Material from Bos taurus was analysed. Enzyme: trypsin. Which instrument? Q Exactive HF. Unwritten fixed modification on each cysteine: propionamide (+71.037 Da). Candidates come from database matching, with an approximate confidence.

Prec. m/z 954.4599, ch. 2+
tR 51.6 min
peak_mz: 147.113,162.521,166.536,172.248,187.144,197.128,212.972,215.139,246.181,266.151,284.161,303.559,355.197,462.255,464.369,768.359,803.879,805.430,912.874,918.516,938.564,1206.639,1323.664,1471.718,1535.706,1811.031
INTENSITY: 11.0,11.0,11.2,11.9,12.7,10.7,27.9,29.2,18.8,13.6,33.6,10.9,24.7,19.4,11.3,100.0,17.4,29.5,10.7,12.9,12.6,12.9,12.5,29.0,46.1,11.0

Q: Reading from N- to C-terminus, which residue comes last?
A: Lysine, symbol K.

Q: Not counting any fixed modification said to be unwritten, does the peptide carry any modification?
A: Yes, the peptide has oxidation on M7.

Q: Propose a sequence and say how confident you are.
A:
- ITSAPDM[Oxidation]EEILTESEVK (0.99)

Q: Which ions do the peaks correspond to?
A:
- y1, 147.113
- a2, 187.144
- b2-H2O, 197.128
- b2, 215.139
- y2, 246.181
- b3-H2O, 284.161
- b4-H2O, 355.197
- y4, 462.255
- y13 2+, 768.359
- y14 2+, 803.879
- y7, 805.430
- y8, 918.516
- y13-CH4SO, 1471.718
- y13, 1535.706

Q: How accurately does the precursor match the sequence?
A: The computed m/z is 954.4613; the error is therefore -1.5 ppm.

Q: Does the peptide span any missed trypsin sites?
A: Count: 0.

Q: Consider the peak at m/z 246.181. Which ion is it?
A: Ion y2 is the peak at m/z 246.181: the last 2 residues (VK), charge 1+.

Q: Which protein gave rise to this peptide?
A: Translin-associated protein X (TSNAX, G3MY03), residues 75 to 91; the same sequence is also encoded elsewhere (other genes: 1).